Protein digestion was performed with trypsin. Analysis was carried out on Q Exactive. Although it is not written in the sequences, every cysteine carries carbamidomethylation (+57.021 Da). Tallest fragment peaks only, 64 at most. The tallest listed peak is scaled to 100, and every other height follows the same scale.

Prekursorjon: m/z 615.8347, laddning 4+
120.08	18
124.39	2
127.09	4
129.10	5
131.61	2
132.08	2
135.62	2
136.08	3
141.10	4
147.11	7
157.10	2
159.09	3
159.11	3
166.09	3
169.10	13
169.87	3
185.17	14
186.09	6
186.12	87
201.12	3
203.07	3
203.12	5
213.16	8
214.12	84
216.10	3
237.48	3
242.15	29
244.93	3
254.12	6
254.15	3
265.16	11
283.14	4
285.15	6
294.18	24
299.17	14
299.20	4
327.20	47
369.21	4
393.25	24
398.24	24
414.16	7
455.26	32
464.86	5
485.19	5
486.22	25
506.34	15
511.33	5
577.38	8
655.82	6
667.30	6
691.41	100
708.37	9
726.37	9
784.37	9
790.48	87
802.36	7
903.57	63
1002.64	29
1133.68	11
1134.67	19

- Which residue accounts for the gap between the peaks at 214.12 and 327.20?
  The residue matching the gap of 113.08 is leucine or isoleucine (L/I), residue mass 113.08.

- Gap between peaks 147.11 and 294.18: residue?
  Subtraction gives 147.07, which matches the residue mass of phenylalanine (F) (147.07).

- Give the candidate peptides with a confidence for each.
  NVLQPSSVDSQTAMVLVNAIVFK (near certain)

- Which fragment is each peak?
    691.41 y6
  790.48 y7
  186.12 a2
  214.12 b2
  903.57 y8
  327.20 b3
  455.26 b4
  1002.64 y9
  242.15 int(LQ)
  486.22 int(PSSVD)
  393.25 y3
  294.18 y2
  398.24 int(LVNA)
  120.08 imm. F
  506.34 y4
  299.17 int(NAI)
  185.17 int(VL-CO)
  1133.68 y10
  726.37 b7
  708.37 b7-H2O
  213.16 int(VL)
  577.38 y5
  147.11 y1
  186.09 int(NA)
  285.15 int(VNA)
  129.10 y1-H2O
  299.20 a3
  216.10 int(SQ)
  203.07 int(DS)